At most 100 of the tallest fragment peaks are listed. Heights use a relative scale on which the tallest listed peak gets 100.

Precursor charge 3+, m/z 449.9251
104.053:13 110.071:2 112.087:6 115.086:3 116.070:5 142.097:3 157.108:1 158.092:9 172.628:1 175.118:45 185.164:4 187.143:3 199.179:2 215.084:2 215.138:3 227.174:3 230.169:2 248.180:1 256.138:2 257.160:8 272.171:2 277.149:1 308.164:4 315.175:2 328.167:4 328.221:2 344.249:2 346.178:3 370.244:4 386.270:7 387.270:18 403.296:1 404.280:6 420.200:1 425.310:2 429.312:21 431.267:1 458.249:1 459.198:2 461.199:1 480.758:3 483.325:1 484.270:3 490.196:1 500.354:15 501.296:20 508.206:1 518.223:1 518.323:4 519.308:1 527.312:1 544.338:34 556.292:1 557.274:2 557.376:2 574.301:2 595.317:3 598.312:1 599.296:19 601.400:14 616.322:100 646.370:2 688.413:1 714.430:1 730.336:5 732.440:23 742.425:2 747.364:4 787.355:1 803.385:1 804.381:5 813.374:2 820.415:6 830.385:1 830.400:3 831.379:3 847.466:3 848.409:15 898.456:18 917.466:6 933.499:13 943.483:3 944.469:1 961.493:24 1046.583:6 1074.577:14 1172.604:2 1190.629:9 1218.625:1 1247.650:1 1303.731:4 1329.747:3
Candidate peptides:
- [+229.1629]-RDDMTLLVR: confident
PTMs: a TMT 6/10/11-plex tag on the N-terminus | Chemical formula: C54[13C]4H103N16[15N]O17S | Error: -0.6 ppm | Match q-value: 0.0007 | Protein's organism: Nematostella vectensis
Peak annotations: 104.05 (Imm-M), 112.09 (Imm-R-NH3), 157.11 (y(1)-H2O), 158.09 (y(1)-NH3), 175.12 (y(1)), 187.14 (internal TL-CO), 199.18 (internal LL-CO), 215.14 (internal TL), 227.17 (internal LL), 230.17 (cleaved tag), 257.16 (y(2)-NH3), 328.17 (internal MTL-H2O), 328.22 (internal TLL), 346.18 (internal MTL), 370.24 (y(3)-NH3), 386.27 (b(1)), 387.27 (y(3)), 483.33 (y(4)-NH3), 484.27 (b(2)-NH3), 500.35 (y(4)), 501.30 (b(2)), 598.31 (b(3)-H2O), 599.30 (b(3)-NH3), 601.40 (y(5)), 616.32 (b(3)), 714.43 (y(6)-H2O), 730.34 (b(4)-NH3), 732.44 (y(6)), 747.36 (b(4)), 820.42 (a(5)), 830.40 (b(5)-H2O), 831.38 (b(5)-NH3), 847.47 (y(7)), 848.41 (b(5)), 933.50 (a(6)), 943.48 (b(6)-H2O), 944.47 (b(6)-NH3), 961.49 (b(6)), 1046.58 (a(7)), 1074.58 (b(7))

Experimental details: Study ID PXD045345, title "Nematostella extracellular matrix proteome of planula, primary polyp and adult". organism=Nematostella vectensis. The sample: material: decellularized mesoglea (extracellular matrix). Enzyme used for proteolysis: trypsin. Spectra were acquired on Q Exactive.